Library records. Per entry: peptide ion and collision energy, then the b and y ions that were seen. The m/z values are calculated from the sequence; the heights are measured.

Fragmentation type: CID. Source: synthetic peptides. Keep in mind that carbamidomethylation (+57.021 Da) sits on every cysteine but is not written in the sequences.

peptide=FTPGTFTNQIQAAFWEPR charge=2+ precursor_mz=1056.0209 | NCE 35
401.2143 (rel. int. 2) y3
587.2936 (rel. int. 5) y4
734.3621 (rel. int. 12) y5
804.4019 (rel. int. 2) y13^2
805.3992 (rel. int. 6) y6
854.9257 (rel. int. 2) y14^2
866.4043 (rel. int. 1) b8
876.4363 (rel. int. 5) y7
883.4365 (rel. int. 2) y15^2
931.9628 (rel. int. 100) y16^2
982.4867 (rel. int. 2) y17^2
994.4629 (rel. int. 2) b9
1004.4948 (rel. int. 8) y8
1107.5470 (rel. int. 2) b10
1117.5789 (rel. int. 3) y9
1235.6055 (rel. int. 2) b11
1245.6375 (rel. int. 2) y10
1306.6426 (rel. int. 1) b12
1359.6804 (rel. int. 4) y11
1377.6797 (rel. int. 3) b13
1460.7281 (rel. int. 3) y12
1524.7482 (rel. int. 2) b14
1607.7965 (rel. int. 2) y13
1710.8275 (rel. int. 2) b15
1839.8701 (rel. int. 2) b16

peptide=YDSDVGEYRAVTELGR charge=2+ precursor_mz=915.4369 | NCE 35
345.2245 (rel. int. 6) y3
474.2671 (rel. int. 1) y4
532.7960 (rel. int. 16) y9^2
543.2303 (rel. int. 2) b9^2
575.3148 (rel. int. 3) y5
625.8280 (rel. int. 3) y11^2
674.3832 (rel. int. 2) y6
675.3622 (rel. int. 84) y12^2
732.8757 (rel. int. 3) y13^2
745.4203 (rel. int. 5) y7
766.2890 (rel. int. 2) b7
776.3917 (rel. int. 100) y14^2
799.8703 (rel. int. 1) b14^2
833.9052 (rel. int. 2) y15^2
1064.5847 (rel. int. 2) y9
1085.4534 (rel. int. 2) b9
1255.5590 (rel. int. 2) b11
1485.6492 (rel. int. 4) b13
1598.7333 (rel. int. 1) b14
1655.7548 (rel. int. 1) b15

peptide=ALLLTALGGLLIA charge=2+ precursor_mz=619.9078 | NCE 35
185.1284 (rel. int. 4) b2
203.1390 (rel. int. 12) y2
298.2125 (rel. int. 29) b3
316.2231 (rel. int. 12) y3
411.2966 (rel. int. 17) b4
429.3072 (rel. int. 6) y4
486.3286 (rel. int. 8) y5
512.3442 (rel. int. 27) b5
543.3501 (rel. int. 52) y6
583.3813 (rel. int. 60) b6
656.4341 (rel. int. 52) y7
696.4655 (rel. int. 58) b7
727.4713 (rel. int. 35) y8
753.4869 (rel. int. 10) b8
810.5084 (rel. int. 8) b9
828.5189 (rel. int. 33) y9
923.5924 (rel. int. 33) b10
941.6030 (rel. int. 29) y10
1036.6765 (rel. int. 100) b11
1054.6870 (rel. int. 4) y11
1149.7605 (rel. int. 4) b12